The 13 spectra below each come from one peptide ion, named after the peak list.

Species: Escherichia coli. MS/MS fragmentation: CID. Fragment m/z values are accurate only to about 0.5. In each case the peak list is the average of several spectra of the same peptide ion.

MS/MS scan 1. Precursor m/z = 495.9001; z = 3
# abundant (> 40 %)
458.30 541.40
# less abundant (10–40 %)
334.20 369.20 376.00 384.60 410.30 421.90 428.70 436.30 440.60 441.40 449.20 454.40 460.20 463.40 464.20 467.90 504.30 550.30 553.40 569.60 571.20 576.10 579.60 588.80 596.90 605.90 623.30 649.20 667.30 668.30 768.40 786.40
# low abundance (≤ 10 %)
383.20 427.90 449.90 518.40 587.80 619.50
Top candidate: EGAELAFTYQNDK (confident)
Calculated monoisotopic mass: 1484.6783 Da; Protein's organism: Escherichia coli
Peak labels: 369.20 is b4-18, 384.60 is y6^2, 410.30 is b8^2, 458.30 is y7^2, 504.30 is y4, 541.40 is y9-18^2, 550.30 is y9^2, 571.20 is b6, 667.30 is y5, 668.30 is y5 iso1, 768.40 is y6

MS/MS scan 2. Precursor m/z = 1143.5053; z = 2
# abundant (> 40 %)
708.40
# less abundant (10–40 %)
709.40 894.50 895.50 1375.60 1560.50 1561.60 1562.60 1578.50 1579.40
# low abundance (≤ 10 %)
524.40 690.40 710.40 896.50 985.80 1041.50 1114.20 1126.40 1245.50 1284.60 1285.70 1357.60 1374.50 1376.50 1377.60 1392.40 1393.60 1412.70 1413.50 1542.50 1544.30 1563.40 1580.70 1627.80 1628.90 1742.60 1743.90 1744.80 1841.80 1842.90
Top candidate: GC(cam)VGAVDNTQENFWPSWYR (confident)
Calculated monoisotopic mass: 2284.9960 Da; Protein's organism: Escherichia coli
Peak labels: 524.40 is y3, 690.40 is y5-18, 708.40 is y5, 709.40 is y5 iso1, 894.50 is y6, 895.50 is y6 iso1, 985.80 is y16^2, 1041.50 is y7, 1245.50 is b12, 1284.60 is y9, 1285.70 is y9 iso1, 1374.50 is b13-18, 1375.60 is b13-17, 1376.50 is b13-17 iso1, 1392.40 is b13, 1393.60 is b13 iso1, 1412.70 is y10, 1560.50 is b14-18, 1561.60 is b14-17, 1562.60 is b14-17 iso1, 1578.50 is b14, 1579.40 is b14 iso1, 1627.80 is y12, 1628.90 is y12 iso1, 1742.60 is y13, 1841.80 is y14, 1842.90 is y14 iso1

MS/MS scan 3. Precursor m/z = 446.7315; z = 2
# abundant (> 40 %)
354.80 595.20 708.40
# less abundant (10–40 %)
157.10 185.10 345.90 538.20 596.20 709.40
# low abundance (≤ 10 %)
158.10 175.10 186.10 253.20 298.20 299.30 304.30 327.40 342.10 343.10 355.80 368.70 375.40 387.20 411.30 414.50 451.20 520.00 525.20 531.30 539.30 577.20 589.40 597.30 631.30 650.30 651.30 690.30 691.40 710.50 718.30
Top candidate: AILGSM(ox)ER (confident)
Calculated monoisotopic mass: 891.4484 Da; Protein's organism: Escherichia coli
Peak labels: 157.10 is a2 or y1-18, 175.10 is y1, 185.10 is b2, 298.20 is b3, 304.30 is y2, 345.90 is y6-18^2, 354.80 is y6^2, 411.30 is y7^2, 451.20 is y3, 538.20 is y4, 539.30 is y4 iso1, 577.20 is y5-18, 589.40 is b6, 595.20 is y5, 596.20 is y5 iso1, 708.40 is y6, 709.40 is y6 iso1, 718.30 is b7

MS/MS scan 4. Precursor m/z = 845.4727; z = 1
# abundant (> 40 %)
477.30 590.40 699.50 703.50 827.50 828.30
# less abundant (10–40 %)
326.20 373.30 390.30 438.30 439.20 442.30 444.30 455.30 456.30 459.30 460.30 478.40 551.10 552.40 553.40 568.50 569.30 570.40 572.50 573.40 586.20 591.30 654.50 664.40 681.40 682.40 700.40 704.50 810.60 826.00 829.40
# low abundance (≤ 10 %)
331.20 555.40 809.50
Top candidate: AAILSNEK (confident)
Calculated monoisotopic mass: 844.4654 Da; Protein's organism: Escherichia coli
Peak labels: 373.30 is y3-17, 390.30 is y3, 438.30 is b5-18, 456.30 is b5, 459.30 is y4-18, 460.30 is y4-17, 477.30 is y4, 478.40 is y4 iso1, 552.40 is b6-18, 573.40 is y5-17, 590.40 is y5, 591.30 is y5 iso1, 681.40 is b7-18, 682.40 is b7-17, 699.50 is b7, 700.40 is b7 iso1, 703.50 is y6, 704.50 is y6 iso1, 827.50 is precursor-18

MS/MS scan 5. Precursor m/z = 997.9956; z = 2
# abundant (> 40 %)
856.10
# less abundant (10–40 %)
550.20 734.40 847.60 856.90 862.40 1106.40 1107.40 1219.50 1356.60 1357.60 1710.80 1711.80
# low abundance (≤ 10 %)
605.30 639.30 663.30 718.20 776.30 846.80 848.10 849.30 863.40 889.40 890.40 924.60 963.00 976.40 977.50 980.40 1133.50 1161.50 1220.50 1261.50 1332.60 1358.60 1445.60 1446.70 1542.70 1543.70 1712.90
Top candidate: FHPAWHLLMQALC(cam)TNR (confident)
Calculated monoisotopic mass: 1993.9767 Da; Protein's organism: Escherichia coli
Peak labels: 550.20 is y4, 639.30 is b5, 663.30 is y5, 734.40 is y6, 776.30 is b6, 856.10 is y14^2, 862.40 is y7, 863.40 is y7 iso1, 889.40 is b7, 890.40 is b7 iso1, 924.60 is y15^2, 976.40 is y8-17, 1106.40 is y9, 1107.40 is y9 iso1, 1133.50 is b9, 1219.50 is y10, 1220.50 is y10 iso1, 1261.50 is b10, 1332.60 is b11, 1356.60 is y11, 1357.60 is y11 iso1, 1445.60 is b12, 1446.70 is b12 iso1, 1542.70 is y12, 1543.70 is y12 iso1, 1710.80 is y14, 1711.80 is y14 iso1

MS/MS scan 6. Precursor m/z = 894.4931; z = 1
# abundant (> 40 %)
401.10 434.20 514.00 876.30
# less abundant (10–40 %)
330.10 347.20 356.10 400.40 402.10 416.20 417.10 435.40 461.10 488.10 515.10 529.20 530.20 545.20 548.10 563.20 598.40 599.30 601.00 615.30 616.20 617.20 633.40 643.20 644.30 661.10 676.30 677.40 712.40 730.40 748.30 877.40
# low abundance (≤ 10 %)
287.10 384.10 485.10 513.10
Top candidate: FALESISK (confident)
Calculated monoisotopic mass: 893.4858 Da; Protein's organism: Escherichia coli
Peak labels: 330.10 is y3-17, 347.20 is y3, 416.20 is y4-18, 434.20 is y4, 435.40 is y4 iso1, 461.10 is b4, 530.20 is b5-18, 545.20 is y5-18, 548.10 is b5, 563.20 is y5, 643.20 is b6-18, 644.30 is b6-18 iso1, 676.30 is y6, 677.40 is y6 iso1, 748.30 is b7, 876.30 is precursor-18

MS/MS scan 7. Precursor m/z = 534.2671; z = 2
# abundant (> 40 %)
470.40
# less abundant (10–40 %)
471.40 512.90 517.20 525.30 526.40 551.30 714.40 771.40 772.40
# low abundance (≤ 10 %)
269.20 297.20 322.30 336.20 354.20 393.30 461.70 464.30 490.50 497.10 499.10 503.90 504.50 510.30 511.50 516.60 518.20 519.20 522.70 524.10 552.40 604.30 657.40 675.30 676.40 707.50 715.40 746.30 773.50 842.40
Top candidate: AGPAGYSAAFR (confident)
Calculated monoisotopic mass: 1066.5196 Da; Protein's organism: Escherichia coli
Peak labels: 269.20 is a4, 297.20 is b4, 322.30 is y2, 336.20 is b5-18, 354.20 is b5, 393.30 is y3, 464.30 is y4, 470.40 is y9^2, 517.20 is b6, 518.20 is b6 iso1, 525.30 is precursor-18^2, 551.30 is y5, 552.40 is y5 iso1, 604.30 is b7, 657.40 is b8-18, 675.30 is b8, 714.40 is y6, 715.40 is y6 iso1, 746.30 is b9, 771.40 is y7, 772.40 is y7 iso1, 842.40 is y8

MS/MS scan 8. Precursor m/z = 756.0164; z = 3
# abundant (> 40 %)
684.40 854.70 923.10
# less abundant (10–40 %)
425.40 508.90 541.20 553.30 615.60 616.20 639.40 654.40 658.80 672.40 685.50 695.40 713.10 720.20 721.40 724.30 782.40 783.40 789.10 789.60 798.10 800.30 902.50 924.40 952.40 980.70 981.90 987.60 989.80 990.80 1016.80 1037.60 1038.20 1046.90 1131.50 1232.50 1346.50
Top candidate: EYEHLQSTFDNFAMQHIR (confident)
Calculated monoisotopic mass: 2265.0273 Da; Protein's organism: Escherichia coli
Peak labels: 425.40 is y3, 508.90 is y8^2, 541.20 is b4-18, 553.30 is y4, 658.80 is y16^3, 672.40 is b5, 684.40 is y5, 685.50 is y5 iso1, 713.10 is y17^3, 782.40 is b6-18, 789.10 is y13-18^2, 798.10 is y13^2, 800.30 is b6, 854.70 is y14^2, 902.50 is y7, 923.10 is y15^2, 987.60 is y16^2, 989.80 is b16^2, 1016.80 is y8, 1037.60 is b17-18^2, 1046.90 is b17^2, 1131.50 is y9, 1232.50 is b10-18

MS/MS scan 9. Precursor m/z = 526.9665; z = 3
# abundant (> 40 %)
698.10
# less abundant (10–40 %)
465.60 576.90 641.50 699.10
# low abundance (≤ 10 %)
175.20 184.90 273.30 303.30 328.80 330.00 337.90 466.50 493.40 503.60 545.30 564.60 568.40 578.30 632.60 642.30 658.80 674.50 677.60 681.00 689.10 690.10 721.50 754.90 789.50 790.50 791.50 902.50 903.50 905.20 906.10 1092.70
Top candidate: ALLEHLIDELEKR (confident)
Calculated monoisotopic mass: 1577.8777 Da; Protein's organism: Escherichia coli
Peak labels: 273.30 is y4^2, 303.30 is y2, 337.90 is y5^2, 465.60 is y11^3, 503.60 is y12^3, 576.90 is y9^2, 641.50 is y10^2, 674.50 is y5, 689.10 is y11-18^2, 698.10 is y11^2, 754.90 is y12^2, 789.50 is y6, 790.50 is b7, 791.50 is b7 iso1, 902.50 is y7, 903.50 is y7 iso1

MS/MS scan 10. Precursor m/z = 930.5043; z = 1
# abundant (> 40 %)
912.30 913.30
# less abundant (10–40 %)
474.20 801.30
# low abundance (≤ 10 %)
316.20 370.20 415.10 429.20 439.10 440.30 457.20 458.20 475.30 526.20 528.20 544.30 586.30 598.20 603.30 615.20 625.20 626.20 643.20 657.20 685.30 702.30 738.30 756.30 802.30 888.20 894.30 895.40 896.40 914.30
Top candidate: EVVEWLR (confident)
Calculated monoisotopic mass: 929.4971 Da; Protein's organism: Escherichia coli
Peak labels: 439.10 is b4-18, 474.20 is y3, 475.30 is y3 iso1, 625.20 is b5-18, 626.20 is b5-18 iso1, 643.20 is b5, 756.30 is b6, 801.30 is y6, 802.30 is y6 iso1, 912.30 is precursor-18

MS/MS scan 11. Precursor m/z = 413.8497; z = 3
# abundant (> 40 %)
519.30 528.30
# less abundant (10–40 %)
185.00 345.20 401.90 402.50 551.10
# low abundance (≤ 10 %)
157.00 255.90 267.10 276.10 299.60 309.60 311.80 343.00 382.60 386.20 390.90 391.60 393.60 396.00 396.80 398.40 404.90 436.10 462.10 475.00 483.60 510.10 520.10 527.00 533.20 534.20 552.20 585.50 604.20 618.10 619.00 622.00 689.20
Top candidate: AIASDC(cam)ADGMTK (confident)
Calculated monoisotopic mass: 1238.5271 Da; Protein's organism: Escherichia coli
Peak labels: 157.00 is a2, 185.00 is b2, 309.60 is b6^2, 343.00 is b4, 345.20 is b7^2, 382.60 is y7-18^2, 402.50 is b8^2, 436.10 is y4, 483.60 is y9-18^2, 519.30 is y10-18^2, 528.30 is y10^2, 533.20 is y5-18, 534.20 is y5-18 iso1, 551.10 is y5, 552.20 is y5 iso1, 604.20 is y6-18, 618.10 is b6, 619.00 is b6 iso1, 689.20 is b7

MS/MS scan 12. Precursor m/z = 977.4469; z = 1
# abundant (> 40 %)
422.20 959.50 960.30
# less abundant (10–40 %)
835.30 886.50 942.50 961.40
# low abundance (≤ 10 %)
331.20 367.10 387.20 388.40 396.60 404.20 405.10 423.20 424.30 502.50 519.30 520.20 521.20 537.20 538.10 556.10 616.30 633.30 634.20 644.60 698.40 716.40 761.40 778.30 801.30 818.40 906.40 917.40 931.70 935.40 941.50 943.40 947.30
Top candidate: AAGQIDC(cam)SR (confident)
Calculated monoisotopic mass: 976.4396 Da; Protein's organism: Escherichia coli
Peak labels: 422.20 is y3, 835.30 is y7, 959.50 is precursor-18, 960.30 is precursor-17

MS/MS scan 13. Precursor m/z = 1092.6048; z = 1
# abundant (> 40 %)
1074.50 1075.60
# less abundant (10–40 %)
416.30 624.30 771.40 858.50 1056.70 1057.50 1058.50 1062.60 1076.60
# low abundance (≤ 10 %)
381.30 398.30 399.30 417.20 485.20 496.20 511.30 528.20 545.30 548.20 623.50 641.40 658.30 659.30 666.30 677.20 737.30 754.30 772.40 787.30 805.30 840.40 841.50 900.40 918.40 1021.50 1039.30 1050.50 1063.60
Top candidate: AYSLLEQLR (confident)
Calculated monoisotopic mass: 1091.5975 Da; Protein's organism: Escherichia coli
Peak labels: 416.30 is y3, 417.20 is y3 iso1, 528.20 is y4-17, 658.30 is y5, 659.30 is b6-18, 771.40 is y6, 772.40 is y6 iso1, 787.30 is b7-18, 858.50 is y7, 900.40 is b8-18, 918.40 is b8, 1021.50 is y8, 1074.50 is precursor-18